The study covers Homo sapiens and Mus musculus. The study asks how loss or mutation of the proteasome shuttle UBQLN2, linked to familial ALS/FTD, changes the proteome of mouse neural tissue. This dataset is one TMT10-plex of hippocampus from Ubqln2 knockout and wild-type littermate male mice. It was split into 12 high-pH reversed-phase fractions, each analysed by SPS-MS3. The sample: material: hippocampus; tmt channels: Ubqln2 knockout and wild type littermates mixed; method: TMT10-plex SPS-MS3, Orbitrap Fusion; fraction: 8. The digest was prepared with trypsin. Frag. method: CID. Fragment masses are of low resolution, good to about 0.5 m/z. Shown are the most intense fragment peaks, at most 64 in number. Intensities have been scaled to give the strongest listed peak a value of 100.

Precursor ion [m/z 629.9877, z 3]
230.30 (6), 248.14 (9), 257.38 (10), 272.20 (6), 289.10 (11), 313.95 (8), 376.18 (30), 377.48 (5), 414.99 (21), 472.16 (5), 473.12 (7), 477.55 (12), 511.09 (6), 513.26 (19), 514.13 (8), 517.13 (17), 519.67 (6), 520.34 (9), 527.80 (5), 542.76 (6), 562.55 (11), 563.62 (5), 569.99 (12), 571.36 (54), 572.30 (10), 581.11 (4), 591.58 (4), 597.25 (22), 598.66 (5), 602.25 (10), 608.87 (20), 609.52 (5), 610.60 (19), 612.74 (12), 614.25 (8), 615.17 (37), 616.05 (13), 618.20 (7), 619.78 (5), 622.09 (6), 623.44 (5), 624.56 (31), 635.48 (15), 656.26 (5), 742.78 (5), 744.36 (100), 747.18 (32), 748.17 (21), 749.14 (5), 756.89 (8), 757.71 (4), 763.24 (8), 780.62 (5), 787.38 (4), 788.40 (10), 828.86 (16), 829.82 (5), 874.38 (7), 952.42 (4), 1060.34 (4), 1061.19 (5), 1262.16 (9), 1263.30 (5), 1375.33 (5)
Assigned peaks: 376.18 = y1 | 513.26 = y2 | 257.38 = y2²⁺ | 414.99 = y5²⁺ | 472.16 = y6²⁺ | 571.36 = y8²⁺ | 747.18 = b4 | 473.12 = b6²⁺ | 1060.34 = b7 | 756.89 = b11²⁺ | 619.78 = y9-H2O²⁺ | 614.25 = b3-H2O | 562.55 = y8-H2O²⁺ or y8-NH3²⁺ | 514.13 = y2 M+1
Hits:
  [TMT6plex]-IC[Carbamidomethyl]EDPTDSDLHK[TMT6plex] | 0.90
Chemical formula: C74[13C]8H132N18[15N]2O28S; Calculated monoisotopic mass: 1886.9450 Da; Cleavages seen: 5 of 11; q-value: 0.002; Source protein: RAS protein activator like 2 (Rasal2, E9PW37); Protein's organism: Mus musculus; Precursor neutral mass: 1886.941 Da; Order taken from the database: I1-D4, P5-T6, S8-L10